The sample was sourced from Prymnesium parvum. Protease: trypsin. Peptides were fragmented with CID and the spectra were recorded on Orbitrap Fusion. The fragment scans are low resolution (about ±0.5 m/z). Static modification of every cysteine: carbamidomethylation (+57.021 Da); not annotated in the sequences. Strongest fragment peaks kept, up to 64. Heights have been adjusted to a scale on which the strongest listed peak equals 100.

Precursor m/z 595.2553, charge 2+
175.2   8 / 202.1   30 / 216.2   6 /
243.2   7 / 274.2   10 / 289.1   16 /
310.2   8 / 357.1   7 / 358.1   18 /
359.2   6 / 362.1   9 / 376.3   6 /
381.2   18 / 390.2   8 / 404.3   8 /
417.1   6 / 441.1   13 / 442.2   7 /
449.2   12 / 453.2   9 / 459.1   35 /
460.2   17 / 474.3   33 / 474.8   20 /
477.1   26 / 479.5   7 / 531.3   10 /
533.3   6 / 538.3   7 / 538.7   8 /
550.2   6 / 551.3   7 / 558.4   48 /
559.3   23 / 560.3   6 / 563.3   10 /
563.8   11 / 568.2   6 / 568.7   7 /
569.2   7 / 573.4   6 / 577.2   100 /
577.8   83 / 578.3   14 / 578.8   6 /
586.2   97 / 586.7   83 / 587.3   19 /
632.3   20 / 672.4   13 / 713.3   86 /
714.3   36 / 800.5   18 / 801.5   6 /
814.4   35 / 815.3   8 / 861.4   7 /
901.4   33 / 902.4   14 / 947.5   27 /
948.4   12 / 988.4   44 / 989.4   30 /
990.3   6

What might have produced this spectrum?
NSSSTPYYDR
Assignment confidence: firm

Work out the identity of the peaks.
mz,ion
586.2,prec-H2O++
713.3,y5
988.4,y8
714.3,y5 isotope
459.1,b5-H2O
814.4,y6
901.4,y7
202.1,b2
989.4,y8 isotope
477.1,b5
358.1,b4-H2O
289.1,b3
902.4,y7 isotope
449.2,a5
453.2,y3
175.2,y1
538.7,y9++
815.3,y6 isotope
357.1,y5++

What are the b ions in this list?
b2, b3 and b5.

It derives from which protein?
RRM domain-containing protein (AB1Y20_002737, A0AB34J8T5), residues 168 to 177.

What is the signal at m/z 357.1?
mz=357.1; ion=y5++; description=the last 5 residues (PYYDR), charge 2+

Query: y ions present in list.
y1, y3, y5, y6, y7, y8 and y9.